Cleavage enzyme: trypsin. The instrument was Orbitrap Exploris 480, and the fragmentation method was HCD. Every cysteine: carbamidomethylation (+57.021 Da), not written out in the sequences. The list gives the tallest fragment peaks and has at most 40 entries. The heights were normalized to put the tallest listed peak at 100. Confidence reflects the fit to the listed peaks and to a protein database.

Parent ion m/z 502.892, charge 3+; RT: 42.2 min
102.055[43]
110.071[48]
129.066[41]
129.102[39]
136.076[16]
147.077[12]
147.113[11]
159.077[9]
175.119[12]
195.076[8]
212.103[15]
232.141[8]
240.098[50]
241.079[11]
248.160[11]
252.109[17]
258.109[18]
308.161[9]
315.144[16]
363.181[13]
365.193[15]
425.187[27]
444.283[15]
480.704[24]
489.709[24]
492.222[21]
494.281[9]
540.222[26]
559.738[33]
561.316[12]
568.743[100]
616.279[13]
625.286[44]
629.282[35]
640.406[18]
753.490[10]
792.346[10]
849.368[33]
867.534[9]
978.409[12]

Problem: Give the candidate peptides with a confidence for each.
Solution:
  EQLGTEGYHEMGR - near certain, 99%

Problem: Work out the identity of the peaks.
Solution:
102.055,a1+
110.071,immonium H
136.076,immonium Y
159.077,GT internal
175.119,y1+
232.141,y2+
240.098,b2-H2O+
241.079,b2-NH3+
258.109,b2+
315.144,y5++
363.181,y3+
425.187,y7++
480.704,y8-H2O++
489.709,y8++
492.222,y4+
559.738,y10-H2O++
568.743,y10++
616.279,y11-H2O++
625.286,y11++
629.282,y5+
792.346,y6+
849.368,y7+
978.409,y8+

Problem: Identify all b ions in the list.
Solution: b2.

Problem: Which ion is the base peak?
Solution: At m/z 568.743: y10++, corresponding to the last 10 residues (GTEGYHEMGR), charge 2+.